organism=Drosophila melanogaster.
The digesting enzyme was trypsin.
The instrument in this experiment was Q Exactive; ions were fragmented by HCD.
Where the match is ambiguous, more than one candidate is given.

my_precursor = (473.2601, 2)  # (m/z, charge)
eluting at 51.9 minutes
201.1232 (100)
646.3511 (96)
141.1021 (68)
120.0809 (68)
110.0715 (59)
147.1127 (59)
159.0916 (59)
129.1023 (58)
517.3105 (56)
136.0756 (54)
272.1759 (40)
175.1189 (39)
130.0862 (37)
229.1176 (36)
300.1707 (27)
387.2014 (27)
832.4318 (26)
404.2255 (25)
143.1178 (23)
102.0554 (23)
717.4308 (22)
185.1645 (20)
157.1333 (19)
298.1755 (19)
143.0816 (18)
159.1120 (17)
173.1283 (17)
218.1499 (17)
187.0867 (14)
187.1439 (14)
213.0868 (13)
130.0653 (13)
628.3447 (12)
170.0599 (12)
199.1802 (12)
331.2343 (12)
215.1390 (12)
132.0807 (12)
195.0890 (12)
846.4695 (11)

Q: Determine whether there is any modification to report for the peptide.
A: None to report.

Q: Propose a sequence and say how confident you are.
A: {"IWEIATGR": "99%"}

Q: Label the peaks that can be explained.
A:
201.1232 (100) ?
646.3511 (96) y6
141.1021 (68) ?
120.0809 (68) ?
110.0715 (59) ?
147.1127 (59) ?
159.0916 (59) imm W
129.1023 (58) ?
517.3105 (56) y5
136.0756 (54) ?
272.1759 (40) a2
175.1189 (39) y1
130.0862 (37) ?
229.1176 (36) ?
300.1707 (27) b2
387.2014 (27) y4-NH3
832.4318 (26) y7
404.2255 (25) y4
143.1178 (23) ?
102.0554 (23) imm E
717.4308 (22) ?
185.1645 (20) ?
157.1333 (19) ?
298.1755 (19) ?
143.0816 (18) ?
159.1120 (17) ?
173.1283 (17) ?
218.1499 (17) ?
187.0867 (14) ?
187.1439 (14) ?
213.0868 (13) ?
130.0653 (13) ?
628.3447 (12) y6-H2O
170.0599 (12) ?
199.1802 (12) ?
331.2343 (12) ?
215.1390 (12) ?
132.0807 (12) ?
195.0890 (12) ?
846.4695 (11) ?

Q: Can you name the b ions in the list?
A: b2.

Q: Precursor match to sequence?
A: m/z calculated: 473.2613. Resulting error: -2.4 ppm.

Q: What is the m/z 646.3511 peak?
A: The peak at m/z 646.3511 is y6: the last 6 residues (EIATGR), charge 1+.

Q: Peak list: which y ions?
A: y1, y4, y5, y6 and y7.